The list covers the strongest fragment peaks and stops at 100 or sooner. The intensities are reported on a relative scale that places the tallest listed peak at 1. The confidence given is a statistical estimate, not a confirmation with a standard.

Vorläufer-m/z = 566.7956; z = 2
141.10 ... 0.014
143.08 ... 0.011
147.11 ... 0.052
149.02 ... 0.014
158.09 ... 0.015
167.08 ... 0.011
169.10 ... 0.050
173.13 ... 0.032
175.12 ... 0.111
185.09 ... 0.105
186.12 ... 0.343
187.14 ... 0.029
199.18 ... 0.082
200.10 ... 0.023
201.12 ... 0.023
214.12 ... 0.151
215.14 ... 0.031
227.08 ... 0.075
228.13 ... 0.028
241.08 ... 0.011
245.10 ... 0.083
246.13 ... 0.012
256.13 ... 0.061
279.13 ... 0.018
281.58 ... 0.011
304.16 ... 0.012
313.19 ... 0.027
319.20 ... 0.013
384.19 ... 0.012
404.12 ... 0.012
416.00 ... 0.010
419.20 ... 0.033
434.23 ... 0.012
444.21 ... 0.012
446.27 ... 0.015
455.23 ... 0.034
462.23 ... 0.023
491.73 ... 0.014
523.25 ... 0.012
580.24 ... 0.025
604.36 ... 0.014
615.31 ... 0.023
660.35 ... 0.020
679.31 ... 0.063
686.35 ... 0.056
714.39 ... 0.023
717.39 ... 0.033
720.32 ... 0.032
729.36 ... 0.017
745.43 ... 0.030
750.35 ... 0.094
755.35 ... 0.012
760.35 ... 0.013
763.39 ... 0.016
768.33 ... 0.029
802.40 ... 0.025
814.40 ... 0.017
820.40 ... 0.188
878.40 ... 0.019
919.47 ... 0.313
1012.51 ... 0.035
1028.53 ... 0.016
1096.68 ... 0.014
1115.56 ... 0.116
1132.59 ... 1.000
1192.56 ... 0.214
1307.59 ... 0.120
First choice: NVVGTDLDTAK
Reliability: 0.99
PTMs: none
Molecular formula: C47H81N13O19
Mass error: -0.5 ppm
Share of listed intensity explained: 51%
Bond coverage: 6 of 10
Organism: Mus musculus
Observed mass: 1131.577 Da
Matched peaks: p (1132.59); a_2 (186.12); y_9 (919.47); y_8 (820.40); b_2 (214.12); y_1 (147.11); b_3 (313.19); y_8-H2O (802.40); y_2-NH3 (201.12); y_7 (763.39); y_3 (319.20); y_4 (434.23)

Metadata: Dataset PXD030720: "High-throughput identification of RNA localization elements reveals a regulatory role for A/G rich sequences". The sample was sourced from Mus musculus. The sample: material: RNA pull-down eluate from differentiated neuronal cell lysate; extract: desthiobiotinylated RNA affinity purification. Proteins were digested with trypsin. The instrument used was Q Exactive HF. Fragment m/z values are singly charged equivalents where a charge could be assigned, and as recorded otherwise.